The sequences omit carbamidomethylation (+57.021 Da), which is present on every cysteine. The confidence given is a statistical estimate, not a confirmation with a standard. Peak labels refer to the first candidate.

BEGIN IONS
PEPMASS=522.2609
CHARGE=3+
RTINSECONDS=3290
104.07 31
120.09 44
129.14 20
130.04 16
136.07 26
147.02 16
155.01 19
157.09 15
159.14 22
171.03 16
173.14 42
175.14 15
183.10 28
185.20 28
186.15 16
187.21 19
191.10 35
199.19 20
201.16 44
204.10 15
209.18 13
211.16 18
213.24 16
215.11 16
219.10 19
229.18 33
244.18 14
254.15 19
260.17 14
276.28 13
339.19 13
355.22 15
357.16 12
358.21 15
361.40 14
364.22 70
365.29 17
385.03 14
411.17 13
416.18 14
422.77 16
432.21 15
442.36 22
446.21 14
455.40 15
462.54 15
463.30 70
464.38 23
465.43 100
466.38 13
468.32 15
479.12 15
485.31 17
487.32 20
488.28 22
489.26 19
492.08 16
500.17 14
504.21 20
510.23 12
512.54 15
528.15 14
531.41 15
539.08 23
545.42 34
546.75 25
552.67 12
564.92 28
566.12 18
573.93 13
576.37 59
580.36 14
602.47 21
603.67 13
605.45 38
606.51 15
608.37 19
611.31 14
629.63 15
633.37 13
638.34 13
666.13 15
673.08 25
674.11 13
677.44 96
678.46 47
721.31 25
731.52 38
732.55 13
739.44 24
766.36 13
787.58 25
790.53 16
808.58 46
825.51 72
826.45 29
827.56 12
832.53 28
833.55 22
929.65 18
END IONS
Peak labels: 204.10 -> y2 | 364.22 -> y3 | 463.30 -> y4 | 576.37 -> y5 | 677.44 -> y6 | 808.58 -> y7 | 455.40 -> y8^2 | 201.16 -> b2 | 129.14 -> y1-H2O | 173.14 -> a2 | 244.18 -> a3 | 104.07 -> M immonium | 365.29 -> y3 M+1 | 464.38 -> y4 M+1 | 678.46 -> y6 M+1
Best match: LSAEGPTTMTLVCGK
Confidence: 99%
PTMs: only the fixed ones | Formula: C65H113N17O23S2 | Theoretical neutral mass: 1563.7637 Da | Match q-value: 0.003 | Order not fixed by the main ion series: L1-S2, A3-T7, G14-K15

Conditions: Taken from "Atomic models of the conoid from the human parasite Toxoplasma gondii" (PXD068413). The sample derives from Toxoplasma gondii. The peptides come from proteins digested with trypsin. Which instrument? Orbitrap Eclipse. Fragment tolerance: 0.5 m/z.